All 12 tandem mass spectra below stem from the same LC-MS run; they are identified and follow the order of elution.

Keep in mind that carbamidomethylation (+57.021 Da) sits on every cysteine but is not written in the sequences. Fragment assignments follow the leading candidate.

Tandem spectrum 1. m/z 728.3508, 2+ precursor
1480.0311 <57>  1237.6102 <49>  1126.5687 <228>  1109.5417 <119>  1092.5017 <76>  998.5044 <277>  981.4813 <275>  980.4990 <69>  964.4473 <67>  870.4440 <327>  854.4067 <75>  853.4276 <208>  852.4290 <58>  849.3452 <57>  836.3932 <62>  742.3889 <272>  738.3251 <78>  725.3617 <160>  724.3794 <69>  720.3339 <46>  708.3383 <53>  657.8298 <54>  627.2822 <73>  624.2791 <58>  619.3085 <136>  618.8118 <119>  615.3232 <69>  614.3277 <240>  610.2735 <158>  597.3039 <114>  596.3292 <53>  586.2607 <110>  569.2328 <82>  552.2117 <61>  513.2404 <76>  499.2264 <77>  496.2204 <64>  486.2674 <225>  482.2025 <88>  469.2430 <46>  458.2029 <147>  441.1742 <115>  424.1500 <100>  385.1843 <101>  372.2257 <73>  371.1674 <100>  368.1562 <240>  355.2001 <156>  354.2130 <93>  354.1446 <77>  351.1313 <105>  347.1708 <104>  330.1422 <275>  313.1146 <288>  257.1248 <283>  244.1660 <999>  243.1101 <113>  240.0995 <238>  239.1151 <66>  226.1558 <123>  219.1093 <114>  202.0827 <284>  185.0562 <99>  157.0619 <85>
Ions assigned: 244.1660: y2+; 870.4440: y7+; 313.1146: b3-NH3+; 202.0827: b2+; 257.1248: int(QQ); 998.5044: y8+; 330.1422: b3+; 981.4813: y8-NH3+; 742.3889: y6+; 614.3277: y5+; 1126.5687: y9+; 486.2674: y4+; 853.4276: y7-NH3+; 725.3617: y6-NH3+; 355.2001: y3-NH3+; 458.2029: b4+; 619.3085: y10-NH3++; 226.1558: y2-H2O+; 1109.5417: y9-NH3+; 441.1742: b4-NH3+; 597.3039: y5-NH3+; 243.1101: int(NQ); 586.2607: b5+; 385.1843: int(QQQ); 371.1674: int(NQQ); 185.0562: b2-NH3+; 354.2130: y3-H2O+; 569.2328: b5-NH3+; 499.2264: int(NQQQ); 513.2404: int(QQQQ); 372.2257: y3+; 469.2430: y4-NH3+
Matches: {"SNQQQQQQNQPK": "99%"}
Formula: C57H94N22O23 | Theoretical neutral mass: 1454.6862 Da

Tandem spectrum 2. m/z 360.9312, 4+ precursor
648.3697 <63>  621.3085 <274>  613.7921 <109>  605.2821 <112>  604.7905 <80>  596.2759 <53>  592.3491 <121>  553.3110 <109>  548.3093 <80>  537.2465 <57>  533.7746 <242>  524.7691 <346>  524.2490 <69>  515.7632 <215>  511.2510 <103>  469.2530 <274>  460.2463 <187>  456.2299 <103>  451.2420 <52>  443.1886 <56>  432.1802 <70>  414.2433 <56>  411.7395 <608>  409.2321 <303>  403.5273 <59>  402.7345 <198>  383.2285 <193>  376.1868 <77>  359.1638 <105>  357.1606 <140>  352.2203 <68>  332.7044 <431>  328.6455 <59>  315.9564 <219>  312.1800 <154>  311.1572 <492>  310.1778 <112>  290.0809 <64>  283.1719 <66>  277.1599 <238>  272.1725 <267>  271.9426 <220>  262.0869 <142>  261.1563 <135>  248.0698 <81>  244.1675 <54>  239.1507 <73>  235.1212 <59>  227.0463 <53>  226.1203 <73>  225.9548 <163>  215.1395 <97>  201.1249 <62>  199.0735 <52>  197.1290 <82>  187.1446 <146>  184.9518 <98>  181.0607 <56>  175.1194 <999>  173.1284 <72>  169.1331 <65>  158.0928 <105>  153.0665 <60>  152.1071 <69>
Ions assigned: 175.1194: y1+; 411.7395: y7++; 332.7044: y5++; 524.7691: y9-H2O++; 409.2321: y3+; 469.2530: y8++; 533.7746: y9++; 402.7345: y7-H2O++; 383.2285: y6++; 460.2463: y8-H2O++; 312.1800: y2+; 187.1446: a2+; 262.0869: int(TC); 357.1606: b3-H2O+; 605.2821: y10-NH3++; 613.7921: y10++; 158.0928: y1-NH3+; 215.1395: b2+; 197.1290: b2-H2O+; 604.7905: y10-H2O++; 548.3093: y4-NH3+; 173.1284: int(TV-CO); 283.1719: y4++; 290.0809: int(CE); 201.1249: int(TV); 235.1212: int(PH)
Matches: {"LTCEDGTVRPHR": "99%"}
Formula: C58H97N21O20S | Theoretical neutral mass: 1439.6939 Da | Protein: Hemocytin (P98092) | Protein positions: 3052-3063

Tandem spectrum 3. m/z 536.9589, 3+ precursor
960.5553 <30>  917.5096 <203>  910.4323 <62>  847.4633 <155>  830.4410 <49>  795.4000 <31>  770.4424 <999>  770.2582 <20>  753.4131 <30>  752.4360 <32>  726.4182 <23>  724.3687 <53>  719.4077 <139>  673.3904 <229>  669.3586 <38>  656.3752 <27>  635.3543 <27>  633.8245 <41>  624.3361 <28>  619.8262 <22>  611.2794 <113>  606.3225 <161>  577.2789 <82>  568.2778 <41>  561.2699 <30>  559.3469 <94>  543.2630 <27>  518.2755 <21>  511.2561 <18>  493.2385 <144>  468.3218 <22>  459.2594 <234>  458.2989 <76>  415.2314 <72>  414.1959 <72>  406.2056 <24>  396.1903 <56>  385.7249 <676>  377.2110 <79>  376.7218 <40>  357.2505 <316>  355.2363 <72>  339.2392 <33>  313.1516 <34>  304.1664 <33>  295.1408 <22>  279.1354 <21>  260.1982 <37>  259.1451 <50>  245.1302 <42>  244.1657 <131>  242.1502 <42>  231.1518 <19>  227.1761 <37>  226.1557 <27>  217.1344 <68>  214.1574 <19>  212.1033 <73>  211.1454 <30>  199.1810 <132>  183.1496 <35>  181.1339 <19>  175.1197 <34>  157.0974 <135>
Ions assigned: 244.1657: y2+; 611.2794: b5+; 577.2789: b10++; 910.4323: b8+; 724.3687: b6+; 568.2778: b10-H2O++; 633.8245: b11++; 795.4000: b7+; 226.1557: y2-H2O+; 511.2561: b9-NH3++
Matches: {"[-17.0265]-QIRDDIADKDLVPK": "90%"}
Formula: C70H117N19O24 | Theoretical neutral mass: 1607.8519 Da | Protein: Laminin subunit alpha (A0A8R2LYW9) | Protein positions: 2249-2262
Apparently also in the isolation window: ILQLISSGSR, 2+, precursor 537.32. Ions: 175.1197: y1+; 227.1761: b2+; 355.2363: b3+; 406.2056: y4+; 468.3218: b4+; 493.2385: y5+; 606.3225: y6+; 719.4077: y7+; 847.4633: y8+; 960.5553: y9+

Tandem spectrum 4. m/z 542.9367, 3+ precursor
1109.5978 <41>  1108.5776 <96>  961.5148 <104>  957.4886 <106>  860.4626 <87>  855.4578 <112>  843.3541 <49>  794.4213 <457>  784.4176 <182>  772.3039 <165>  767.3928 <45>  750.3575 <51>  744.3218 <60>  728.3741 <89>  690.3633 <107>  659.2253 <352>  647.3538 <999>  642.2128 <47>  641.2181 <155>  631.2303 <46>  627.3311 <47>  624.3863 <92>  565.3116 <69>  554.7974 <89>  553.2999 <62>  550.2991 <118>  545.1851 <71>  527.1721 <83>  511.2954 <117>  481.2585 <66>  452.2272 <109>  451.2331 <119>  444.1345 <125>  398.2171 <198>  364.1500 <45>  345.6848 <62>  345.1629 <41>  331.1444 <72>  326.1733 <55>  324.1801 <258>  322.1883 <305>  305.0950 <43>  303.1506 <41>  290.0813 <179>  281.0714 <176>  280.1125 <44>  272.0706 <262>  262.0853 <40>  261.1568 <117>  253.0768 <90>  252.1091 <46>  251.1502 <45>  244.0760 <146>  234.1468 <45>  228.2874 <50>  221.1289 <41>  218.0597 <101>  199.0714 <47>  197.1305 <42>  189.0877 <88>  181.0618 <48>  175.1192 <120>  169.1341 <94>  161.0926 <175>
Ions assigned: 161.0926: a2+; 690.3633: y6+; 961.5148: y9+; 1108.5776: y10+; 554.7974: y10++; 189.0877: b2+; 860.4626: y8+; 481.2585: y9++; 553.2999: y5+; 345.6848: y6++; 234.1468: y2+
Matches: {"TSCGIFTGIHATFSK": "90%"}
Formula: C72H111N19O22S | Theoretical neutral mass: 1625.7872 Da
Apparently also in the isolation window: ECFPVEFR, 2+, precursor 542.25. Ions: 175.1192: y1+; 290.0813: b2+; 322.1883: y2+; 451.2331: y3+; 550.2991: y4+; 647.3538: y5+; 794.4213: y6+

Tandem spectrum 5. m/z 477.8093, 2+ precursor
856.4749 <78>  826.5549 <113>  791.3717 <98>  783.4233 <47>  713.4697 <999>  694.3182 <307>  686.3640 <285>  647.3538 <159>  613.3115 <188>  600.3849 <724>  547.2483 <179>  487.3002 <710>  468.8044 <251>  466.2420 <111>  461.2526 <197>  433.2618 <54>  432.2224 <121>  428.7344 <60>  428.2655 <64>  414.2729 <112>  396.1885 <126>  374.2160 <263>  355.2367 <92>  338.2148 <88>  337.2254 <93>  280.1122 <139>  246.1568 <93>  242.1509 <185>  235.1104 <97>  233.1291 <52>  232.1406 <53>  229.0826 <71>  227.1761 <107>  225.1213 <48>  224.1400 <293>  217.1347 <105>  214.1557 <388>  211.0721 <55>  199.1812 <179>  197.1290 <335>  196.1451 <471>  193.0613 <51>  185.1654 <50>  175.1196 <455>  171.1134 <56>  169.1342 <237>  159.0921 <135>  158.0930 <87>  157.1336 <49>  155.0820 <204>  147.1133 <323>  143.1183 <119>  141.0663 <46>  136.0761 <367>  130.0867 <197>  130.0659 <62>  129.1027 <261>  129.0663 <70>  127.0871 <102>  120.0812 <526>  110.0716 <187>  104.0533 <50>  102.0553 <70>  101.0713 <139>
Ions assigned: 713.4697: y6+; 600.3849: y5+; 487.3002: y4+; 175.1196: y1+; 214.1557: a2+; 224.1400: b2-H2O+; 374.2160: y3+; 468.8044: precursor-H2O++; 242.1509: b2+; 199.1812: int(LL-CO); 101.0713: a1+; 826.5549: y7+; 227.1761: int(LL); 337.2254: b3-H2O+; 246.1568: y2+; 355.2367: b3+; 158.0930: y1-NH3+; 225.1213: b2-NH3+
Matches: {"QLLLLQAR": "99%"}
Formula: C43H79N13O11 | Theoretical neutral mass: 953.6022 Da | Protein: Phenoloxidase-activating factor 2 (A0A8R2HRU0) | Protein positions: 66-73

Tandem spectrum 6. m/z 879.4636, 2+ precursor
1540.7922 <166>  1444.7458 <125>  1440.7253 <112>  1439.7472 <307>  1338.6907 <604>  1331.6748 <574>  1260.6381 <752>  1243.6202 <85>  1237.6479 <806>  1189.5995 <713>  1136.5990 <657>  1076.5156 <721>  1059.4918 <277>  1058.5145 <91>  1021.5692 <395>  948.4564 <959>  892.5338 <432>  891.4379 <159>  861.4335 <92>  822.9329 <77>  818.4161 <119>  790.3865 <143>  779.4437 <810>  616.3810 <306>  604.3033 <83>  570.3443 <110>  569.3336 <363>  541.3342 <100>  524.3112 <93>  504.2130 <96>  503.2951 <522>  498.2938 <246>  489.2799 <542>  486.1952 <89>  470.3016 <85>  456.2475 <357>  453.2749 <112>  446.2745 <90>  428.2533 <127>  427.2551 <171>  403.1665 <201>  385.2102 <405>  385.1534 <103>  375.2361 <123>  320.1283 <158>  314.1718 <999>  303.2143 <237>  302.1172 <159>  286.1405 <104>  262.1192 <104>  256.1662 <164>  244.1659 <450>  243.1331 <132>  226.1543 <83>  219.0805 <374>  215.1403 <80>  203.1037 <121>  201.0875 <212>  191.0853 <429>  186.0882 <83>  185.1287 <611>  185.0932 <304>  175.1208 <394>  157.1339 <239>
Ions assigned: 314.1718: b3+; 948.4564: y8+; 1260.6381: y11+; 1076.5156: y9+; 1189.5995: y10+; 185.1287: b2+; 1331.6748: y12+; 489.2799: y4+; 385.2102: int(AELA); 175.1208: y1+; 569.3336: b6+; 1059.4918: y9-NH3+; 498.2938: b5+; 157.1339: a2+; 303.2143: y2+; 201.0875: int(AE); 427.2551: b4+; 256.1662: int(LAA); 891.4379: y7+; 302.1172: int(WD); 790.3865: y6+; 243.1331: int(EL); 541.3342: a6+; 1058.5145: y9-H2O+; 470.3016: a5+; 1243.6202: y11-NH3+; 186.0882: int(QG); 604.3033: y5+; 215.1403: int(EL-CO)
Matches: {"IAELAALQGTWDGEKR": "99%"}
Formula: C77H124N22O25 | Theoretical neutral mass: 1756.9108 Da | Protein: Ubiquitin carboxyl-terminal hydrolase (A0A8R2AHL9) | Protein positions: 156-171
Apparently also in the isolation window: SMTTTTDEIYLGATVR, 2+, precursor 879.94. Ions: 219.0805: b2+; 320.1283: b3+; 375.2361: y3+; 446.2745: y4+; 503.2951: y5+; 616.3810: y6+; 779.4437: y7+; 892.5338: y8+; 1021.5692: y9+; 1136.5990: y10+; 1237.6479: y11+; 1338.6907: y12+; 1439.7472: y13+; 1540.7922: y14+

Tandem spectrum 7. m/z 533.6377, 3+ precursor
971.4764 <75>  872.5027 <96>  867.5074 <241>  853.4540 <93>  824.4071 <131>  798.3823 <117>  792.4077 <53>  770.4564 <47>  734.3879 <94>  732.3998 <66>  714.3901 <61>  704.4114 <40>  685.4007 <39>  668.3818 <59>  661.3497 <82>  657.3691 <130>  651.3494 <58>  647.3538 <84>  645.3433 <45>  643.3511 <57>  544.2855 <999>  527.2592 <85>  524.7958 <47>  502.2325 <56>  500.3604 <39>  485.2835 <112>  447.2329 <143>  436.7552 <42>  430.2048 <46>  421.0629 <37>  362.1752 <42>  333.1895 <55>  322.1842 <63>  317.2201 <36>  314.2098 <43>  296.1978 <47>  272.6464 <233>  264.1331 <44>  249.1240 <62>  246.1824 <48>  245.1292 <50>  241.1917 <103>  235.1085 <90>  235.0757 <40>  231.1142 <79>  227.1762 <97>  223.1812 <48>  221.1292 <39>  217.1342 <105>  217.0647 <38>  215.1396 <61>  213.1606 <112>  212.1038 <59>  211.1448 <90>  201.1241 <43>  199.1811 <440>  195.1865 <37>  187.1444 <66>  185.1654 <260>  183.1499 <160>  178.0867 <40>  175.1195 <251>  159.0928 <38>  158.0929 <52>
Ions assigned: 544.2855: y5+; 199.1811: int(II-CO); 185.1654: a2+; 175.1195: y1+; 867.5074: y8+; 272.6464: y5++; 183.1499: int(PI-CO); 447.2329: y4+; 657.3691: y6+; 213.1606: b2+; 227.1762: int(II); 211.1448: int(PI); 527.2592: y5-NH3+; 732.3998: b7+; 187.1444: int(TL-CO); 714.3901: b7-H2O+; 215.1396: int(TL); 212.1038: int(PN); 643.3511: y12++; 333.1895: y3+; 158.0929: y1-NH3+; 770.4564: y7+; 296.1978: b3-H2O+; 430.2048: y4-NH3+; 264.1331: y5-NH3++; 314.2098: b3+; 201.1241: int(VT); 362.1752: int(TLM[+15.9949]); 235.0757: int(M[+15.9949]S); 217.0647: int(M[+15.9949]S-H2O)
Matches: {"IVTLM[+15.9949]SAPIIPNSAR": "99%"}
Formula: C70H123N19O21S | Theoretical neutral mass: 1597.8862 Da

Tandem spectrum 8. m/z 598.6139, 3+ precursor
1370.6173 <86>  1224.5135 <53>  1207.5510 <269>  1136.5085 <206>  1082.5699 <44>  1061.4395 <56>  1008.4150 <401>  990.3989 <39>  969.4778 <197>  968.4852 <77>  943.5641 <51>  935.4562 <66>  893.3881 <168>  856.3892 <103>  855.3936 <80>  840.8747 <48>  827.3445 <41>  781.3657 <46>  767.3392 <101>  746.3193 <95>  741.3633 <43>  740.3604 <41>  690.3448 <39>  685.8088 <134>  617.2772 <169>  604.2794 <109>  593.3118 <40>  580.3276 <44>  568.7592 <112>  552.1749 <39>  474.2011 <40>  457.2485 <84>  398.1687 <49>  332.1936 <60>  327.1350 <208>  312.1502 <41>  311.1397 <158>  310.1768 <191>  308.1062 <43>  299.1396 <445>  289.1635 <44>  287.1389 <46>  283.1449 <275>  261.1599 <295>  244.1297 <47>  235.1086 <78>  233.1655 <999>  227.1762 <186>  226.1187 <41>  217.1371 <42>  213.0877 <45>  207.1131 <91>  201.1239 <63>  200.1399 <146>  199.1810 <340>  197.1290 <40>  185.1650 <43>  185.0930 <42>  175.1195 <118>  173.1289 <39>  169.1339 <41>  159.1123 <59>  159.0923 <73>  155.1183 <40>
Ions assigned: 233.1655: a2+; 299.1396: int(YY-CO); 1008.4150: y7+; 261.1599: b2+; 283.1449: int(FY-CO); 1207.5510: y9+; 327.1350: int(YY); 1136.5085: y8+; 310.1768: y2+; 617.2772: y4+; 893.3881: y6+; 311.1397: int(FY); 200.1399: int(AK); 685.8088: y10++; 568.7592: y8++; 604.2794: y9++; 767.3392: y11++; 746.3193: y5+; 207.1131: int(YA-CO); 1370.6173: y10+; 457.2485: y3+; 235.1086: int(YA); 398.1687: int(YYA); 840.8747: y12++; 244.1297: int(KD); 308.1062: int(CF); 474.2011: int(FYY); 990.3989: y7-H2O+; 552.1749: int(DFEC)
Matches: {"LFYYAKDFECFYK": "99%"}
Formula: C89H116N16O22S | Theoretical neutral mass: 1792.8171 Da

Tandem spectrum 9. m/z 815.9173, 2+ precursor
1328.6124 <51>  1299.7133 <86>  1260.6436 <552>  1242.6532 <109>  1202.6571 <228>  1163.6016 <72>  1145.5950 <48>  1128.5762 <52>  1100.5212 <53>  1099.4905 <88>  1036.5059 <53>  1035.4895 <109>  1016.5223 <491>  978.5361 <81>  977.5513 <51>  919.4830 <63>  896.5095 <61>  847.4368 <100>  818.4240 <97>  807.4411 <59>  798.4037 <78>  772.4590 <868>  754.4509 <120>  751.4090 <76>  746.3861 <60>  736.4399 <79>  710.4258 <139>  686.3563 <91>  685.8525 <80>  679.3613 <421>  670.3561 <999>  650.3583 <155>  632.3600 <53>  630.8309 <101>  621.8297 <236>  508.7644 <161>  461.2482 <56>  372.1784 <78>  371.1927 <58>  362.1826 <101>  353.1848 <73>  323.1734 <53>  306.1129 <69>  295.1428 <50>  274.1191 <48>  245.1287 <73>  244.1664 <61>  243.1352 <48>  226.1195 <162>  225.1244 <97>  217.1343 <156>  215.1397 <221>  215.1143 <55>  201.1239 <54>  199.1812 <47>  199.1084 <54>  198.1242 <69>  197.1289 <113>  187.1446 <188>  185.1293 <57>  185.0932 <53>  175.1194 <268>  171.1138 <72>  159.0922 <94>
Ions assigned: 1260.6436: y11+; 1016.5223: y9+; 175.1194: y1+; 621.8297: y11-H2O++; 215.1397: a2+; 508.7644: y9++; 1242.6532: y11-H2O+; 630.8309: y11++; 818.4240: y7+; 225.1244: b2-H2O+; 686.3563: y12-NH3++; 685.8525: y12-H2O++; 751.4090: y13++; 353.1848: b3-H2O+; 1163.6016: y10+; 919.4830: y8+; 371.1927: b3+; 632.3600: y5+; 1145.5950: y10-H2O+; 243.1352: b2+
Matches: {"ELQPFPTGEALCLR": "99%"}
Formula: C72H115N19O22S | Theoretical neutral mass: 1629.8185 Da | Protein: Ribosome biogenesis protein BOP1 homolog (A0A8R2M2K4) | Protein positions: 483-496

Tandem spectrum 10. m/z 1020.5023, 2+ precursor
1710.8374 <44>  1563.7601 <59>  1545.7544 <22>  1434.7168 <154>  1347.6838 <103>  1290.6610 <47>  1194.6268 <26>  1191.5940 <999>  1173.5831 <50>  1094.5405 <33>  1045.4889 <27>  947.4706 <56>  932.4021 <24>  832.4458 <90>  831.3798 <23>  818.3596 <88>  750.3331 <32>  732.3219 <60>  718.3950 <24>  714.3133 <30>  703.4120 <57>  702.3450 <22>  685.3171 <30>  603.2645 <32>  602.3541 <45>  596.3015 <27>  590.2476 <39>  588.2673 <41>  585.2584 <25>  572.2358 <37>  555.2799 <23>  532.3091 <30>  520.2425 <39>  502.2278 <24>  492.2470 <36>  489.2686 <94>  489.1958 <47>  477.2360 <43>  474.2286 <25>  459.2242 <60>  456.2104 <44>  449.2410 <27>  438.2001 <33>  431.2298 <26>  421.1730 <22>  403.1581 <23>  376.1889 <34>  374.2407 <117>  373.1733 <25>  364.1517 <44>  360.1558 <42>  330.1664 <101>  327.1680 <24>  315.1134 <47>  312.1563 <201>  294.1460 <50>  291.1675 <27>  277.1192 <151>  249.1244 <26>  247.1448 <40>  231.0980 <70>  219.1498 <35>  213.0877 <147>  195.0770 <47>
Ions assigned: 1191.5940: y11+; 312.1563: b3-H2O+; 1434.7168: y14+; 277.1192: int(FE); 213.0877: b2-H2O+; 374.2407: y4+; 1347.6838: y13+; 330.1664: b3+; 489.2686: y5+; 832.4458: y8+; 231.0980: b2+; 459.2242: b4-H2O+; 732.3219: b7-H2O+; 1563.7601: y15+; 947.4706: y9+; 1173.5831: y11-H2O+; 1290.6610: y12+; 602.3541: y6+; 364.1517: int(FES); 1710.8374: y16+; 477.2360: b4+; 360.1558: int(PFD); 588.2673: b5-H2O+; 247.1448: int(VF); 590.2476: int(PFDET); 219.1498: int(VF-CO); 376.1889: int(VFE); 1094.5405: y10+; 750.3331: b7+; 596.3015: y11++; 449.2410: a4+; 249.1244: int(FE-CO); 373.1733: int(ESGV); 1545.7544: y15-H2O+; 421.1730: int(FESG)
Matches: {"ETVFESGVPFDETIDGGLK": "90%"}
Formula: C91H138N20O33 | Theoretical neutral mass: 2038.9735 Da | Protein: Cytosolic fatty-acid binding proteins domain-containing protein (101743891, A0A8R2APJ8) | Protein positions: 61-79

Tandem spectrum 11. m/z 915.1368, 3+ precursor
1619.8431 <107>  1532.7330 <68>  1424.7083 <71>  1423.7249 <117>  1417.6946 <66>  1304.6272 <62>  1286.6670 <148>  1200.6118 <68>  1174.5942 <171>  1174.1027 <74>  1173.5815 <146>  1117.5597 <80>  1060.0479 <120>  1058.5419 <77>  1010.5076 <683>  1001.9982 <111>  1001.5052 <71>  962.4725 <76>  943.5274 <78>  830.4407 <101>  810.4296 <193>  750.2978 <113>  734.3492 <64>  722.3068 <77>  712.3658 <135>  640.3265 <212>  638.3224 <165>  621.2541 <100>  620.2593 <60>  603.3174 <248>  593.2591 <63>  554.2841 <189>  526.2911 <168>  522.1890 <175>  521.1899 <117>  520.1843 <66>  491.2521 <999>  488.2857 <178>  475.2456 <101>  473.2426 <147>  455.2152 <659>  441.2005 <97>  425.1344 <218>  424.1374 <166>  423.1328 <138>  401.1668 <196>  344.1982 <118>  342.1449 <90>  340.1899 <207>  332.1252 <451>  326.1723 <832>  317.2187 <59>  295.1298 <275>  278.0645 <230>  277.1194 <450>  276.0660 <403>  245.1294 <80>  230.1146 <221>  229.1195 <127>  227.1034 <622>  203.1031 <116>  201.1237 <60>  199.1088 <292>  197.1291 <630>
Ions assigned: 1010.5076: y19++; 455.2152: int(PELD); 603.3174: y6+; 340.1899: int(IPE); 401.1668: int(PSTD); 810.4296: y15++; 554.2841: int(PELDV); 488.2857: y5+; 1174.5942: y22++ M+1; 1286.6670: y12+; 1173.5815: y11+; 712.3658: y13++; 1060.0479: y20++; 1423.7249: y13+; 1001.9982: y19-NH3++; 1619.8431: y15+; 830.4407: y8+; 1117.5597: y21++; 943.5274: y9+; 1058.5419: y10+; 1174.1027: y22++; 1001.5052: y19-H2O++; 317.2187: y3+
Matches: {"GIPELDVPSTDPVHLDDINIDGNGLK": "99%"}
Formula: C119H191N31O43 | Theoretical neutral mass: 2742.3712 Da | Protein: Juvenile hormone binding protein (brP2095, Q402D4) | Protein positions: 55-80

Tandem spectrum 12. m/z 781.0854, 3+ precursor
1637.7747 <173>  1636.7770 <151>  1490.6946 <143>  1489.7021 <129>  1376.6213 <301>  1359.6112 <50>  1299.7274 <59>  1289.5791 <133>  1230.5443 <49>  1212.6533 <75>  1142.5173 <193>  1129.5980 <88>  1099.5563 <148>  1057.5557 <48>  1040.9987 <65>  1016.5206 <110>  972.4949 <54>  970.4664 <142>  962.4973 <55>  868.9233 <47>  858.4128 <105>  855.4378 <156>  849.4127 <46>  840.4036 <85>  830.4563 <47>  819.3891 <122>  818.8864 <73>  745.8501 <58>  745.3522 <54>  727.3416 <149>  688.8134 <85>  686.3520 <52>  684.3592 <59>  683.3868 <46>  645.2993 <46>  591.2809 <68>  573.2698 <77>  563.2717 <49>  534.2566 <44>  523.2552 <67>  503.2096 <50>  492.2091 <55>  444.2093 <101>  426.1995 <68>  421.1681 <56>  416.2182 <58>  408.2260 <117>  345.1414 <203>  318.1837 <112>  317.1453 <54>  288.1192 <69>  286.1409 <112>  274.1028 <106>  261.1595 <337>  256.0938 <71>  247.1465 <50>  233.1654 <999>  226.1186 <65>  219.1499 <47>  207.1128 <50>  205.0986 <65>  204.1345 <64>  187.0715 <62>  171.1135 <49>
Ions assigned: 1099.5563: b11+; 1016.5206: y10+; 858.4128: b8+; 1129.5980: y11+; 840.4036: b8-H2O+; 1212.6533: b12+; 204.1345: y2+; 684.3592: b6+; 1299.7274: y13+; 1057.5557: y21++; 830.4563: y8+; 683.3868: y7+
Matches: {"RAPPFDSSLAGLIDAFHTVAAGK": "90%"}
Formula: C106H165N29O31 | Theoretical neutral mass: 2340.2226 Da | Protein: Acyl-coenzyme A oxidase (101744675, A0A8R2AUI4) | Protein positions: 476-498
Apparently also in the isolation window: LFGTDAVFLSFGDDKGFDFNK, 3+, precursor 780.71. Ions: 261.1595: b2+; 318.1837: b3+; 408.2260: y3+; 523.2552: y4+; 534.2566: b5+; 727.3416: y6+; 855.4378: y7+; 970.4664: y8+; 1142.5173: y10+; 1289.5791: y11+; 1376.6213: y12+; 1489.7021: y13+; 1636.7770: y14+

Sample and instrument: In terms of species, the sample is from Bombyx mori. Recorded for this sample: material: whole animal; time: pupa, day 3 post-pupation; stage: pupa. Protein cleavage by trypsin. How were the spectra acquired? On Orbitrap Exploris 480, using HCD.